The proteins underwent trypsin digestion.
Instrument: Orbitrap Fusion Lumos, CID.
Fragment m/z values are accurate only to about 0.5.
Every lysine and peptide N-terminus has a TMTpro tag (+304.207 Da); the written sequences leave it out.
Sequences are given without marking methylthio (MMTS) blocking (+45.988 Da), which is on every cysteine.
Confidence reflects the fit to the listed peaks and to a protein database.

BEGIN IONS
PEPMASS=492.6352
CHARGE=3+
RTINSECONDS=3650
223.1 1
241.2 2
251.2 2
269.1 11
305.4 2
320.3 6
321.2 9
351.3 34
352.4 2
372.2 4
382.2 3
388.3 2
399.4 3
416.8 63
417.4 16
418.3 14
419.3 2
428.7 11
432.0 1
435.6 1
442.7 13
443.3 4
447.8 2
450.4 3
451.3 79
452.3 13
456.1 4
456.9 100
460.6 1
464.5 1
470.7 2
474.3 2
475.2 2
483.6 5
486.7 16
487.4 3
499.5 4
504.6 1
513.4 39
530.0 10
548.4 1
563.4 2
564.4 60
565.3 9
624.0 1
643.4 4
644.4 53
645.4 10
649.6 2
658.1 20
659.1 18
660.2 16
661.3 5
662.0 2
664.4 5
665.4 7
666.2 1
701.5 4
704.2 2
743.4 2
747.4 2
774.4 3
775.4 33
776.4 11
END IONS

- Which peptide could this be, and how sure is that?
  IPEMHLK, probability 99%

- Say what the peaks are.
  451.3 is y1, 564.4 is y2, 701.5 is y3, 351.3 is y3²⁺, 416.8 is y4²⁺, 321.2 is y5³⁺, 530.0 is y6²⁺, 644.4 is b3, 775.4 is b4, 388.3 is b4²⁺, 456.9 is b5²⁺, 513.4 is b6²⁺, 447.8 is b5-H2O²⁺, 487.4 is a2, 486.7 is parent-H2O³⁺, 452.3 is y1 isotope, 565.3 is y2 isotope, 645.4 is b3 isotope, 776.4 is b4 isotope